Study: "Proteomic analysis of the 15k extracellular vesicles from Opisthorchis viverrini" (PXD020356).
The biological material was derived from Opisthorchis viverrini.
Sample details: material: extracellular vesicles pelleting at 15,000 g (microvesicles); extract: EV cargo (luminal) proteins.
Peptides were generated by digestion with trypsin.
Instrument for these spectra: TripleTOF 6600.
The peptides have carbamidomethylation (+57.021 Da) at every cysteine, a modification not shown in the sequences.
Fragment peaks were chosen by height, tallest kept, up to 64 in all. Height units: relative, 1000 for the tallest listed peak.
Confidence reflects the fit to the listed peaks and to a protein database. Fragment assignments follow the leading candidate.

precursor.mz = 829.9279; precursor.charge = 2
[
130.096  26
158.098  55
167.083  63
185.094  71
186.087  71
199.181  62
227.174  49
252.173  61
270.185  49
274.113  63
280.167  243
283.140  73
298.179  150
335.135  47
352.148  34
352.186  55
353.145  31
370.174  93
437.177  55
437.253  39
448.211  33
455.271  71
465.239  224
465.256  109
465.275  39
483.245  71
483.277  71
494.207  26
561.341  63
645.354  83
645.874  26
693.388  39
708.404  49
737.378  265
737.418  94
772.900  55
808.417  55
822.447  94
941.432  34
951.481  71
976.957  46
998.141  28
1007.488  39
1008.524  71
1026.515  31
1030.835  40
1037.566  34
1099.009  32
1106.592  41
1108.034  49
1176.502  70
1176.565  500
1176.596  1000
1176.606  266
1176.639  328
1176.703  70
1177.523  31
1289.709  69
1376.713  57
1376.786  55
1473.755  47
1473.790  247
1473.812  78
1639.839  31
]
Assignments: y5 (561.34) | y6 (708.40) | y7 (822.45) | y8 (951.48) | y10 (1176.61) | y11 (1289.71) | y11(2+) (645.35) | y12 (1376.71) | y13 (1473.76) | y13(2+) (737.38) | y14(2+) (772.90) | b2 (186.09) | b3 (283.14) | b4 (370.17) | b4-NH3 (353.15) | b5-H2O (465.24) | internal-PSI-H2O (280.17) | internal-PSI (298.18)
Candidates, best first:
1. NAPSIPQENFTALTR	0.99
PTMs: none | Formula: C72H115N21O24 | Calculated monoisotopic mass: 1657.8424 Da | Error: -0.7 ppm | Explained intensity: 32% | Bond coverage: 9 of 14 | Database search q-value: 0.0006